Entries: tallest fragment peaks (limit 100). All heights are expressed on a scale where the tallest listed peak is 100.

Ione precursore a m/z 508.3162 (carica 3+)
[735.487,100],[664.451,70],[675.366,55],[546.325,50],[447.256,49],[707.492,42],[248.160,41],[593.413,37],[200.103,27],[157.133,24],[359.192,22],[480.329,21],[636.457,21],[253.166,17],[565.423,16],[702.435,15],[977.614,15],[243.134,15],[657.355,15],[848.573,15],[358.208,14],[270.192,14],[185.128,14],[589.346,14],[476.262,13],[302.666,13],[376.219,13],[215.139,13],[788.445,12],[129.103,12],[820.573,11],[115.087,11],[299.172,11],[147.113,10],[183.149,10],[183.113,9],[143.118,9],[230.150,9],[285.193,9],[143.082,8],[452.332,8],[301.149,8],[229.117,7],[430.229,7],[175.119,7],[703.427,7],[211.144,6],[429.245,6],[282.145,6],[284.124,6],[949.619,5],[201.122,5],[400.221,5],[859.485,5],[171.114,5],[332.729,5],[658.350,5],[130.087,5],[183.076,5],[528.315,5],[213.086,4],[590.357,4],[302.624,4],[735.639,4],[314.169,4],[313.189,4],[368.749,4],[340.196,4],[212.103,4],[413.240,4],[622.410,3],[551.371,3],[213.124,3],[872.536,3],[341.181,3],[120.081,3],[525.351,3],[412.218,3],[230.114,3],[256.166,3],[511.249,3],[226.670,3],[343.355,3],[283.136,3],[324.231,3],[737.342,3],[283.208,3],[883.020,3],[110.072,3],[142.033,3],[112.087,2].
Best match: IRPLLAALEVAQTK (very strong, 99%)
Modified residues: none
Theoretical neutral mass: 1521.9243 Da
Precursor mass error: +1.6 ppm
Matched intensity: 82%
Cleavages seen: 11 of 13
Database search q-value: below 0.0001
Measured neutral mass: 1521.927 Da
Order not fixed by the main ion series: I1-R2, P3-L4
Peaks accounted for: 735.487 = b7; 664.451 = b6; 675.366 = y6; 546.325 = y5; 447.256 = y4; 707.492 = a7; 248.160 = y2; 593.413 = b5; 200.103 = internal AQ; 157.133 = internal LA-CO; 359.192 = y3-NH3; 480.329 = b4; 636.457 = a6; 253.166 = b2-NH3; 977.614 = b9; 243.134 = internal LE; 657.355 = y6-H2O; 848.573 = b8; 358.208 = y3-H2O; 270.192 = b2; 185.128 = internal LA; 376.219 = y3; 215.139 = internal LE-CO; 788.445 = y7; 129.103 = y1-H2O; 820.573 = a8; 115.087 = internal AA-CO; 299.172 = internal VAQ; 147.113 = y1; 183.149 = internal PL-CO; 143.118 = internal VA-CO; 230.150 = y2-H2O; 143.082 = internal AA; 452.332 = a4; 301.149 = internal AQT; 229.117 = internal EV; 430.229 = y4-NH3; 175.119 = b3-H2O^2+; 211.144 = internal PL; 429.245 = y4-H2O; 949.619 = a9; 201.122 = internal EV-CO; 400.221 = internal VAQT; 859.485 = y8; 171.114 = internal VA; 332.729 = b6^2+; 130.087 = y1-NH3; 528.315 = y5-H2O; 314.169 = internal ALE; 212.103 = internal QT-H2O; 413.240 = internal ALEV; 230.114 = internal QT; 256.166 = internal LAA; 112.087 = Imm-R-NH3

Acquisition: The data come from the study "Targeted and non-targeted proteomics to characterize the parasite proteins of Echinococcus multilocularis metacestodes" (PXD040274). The sample material stems from Echinococcus multilocularis. Recorded for this sample: material: metacestode vesicle tissue; method: nanoLC C18, Q Exactive, data-dependent label-free. Peptides were produced with trypsin as the protease. Precursor fragmentation: HCD.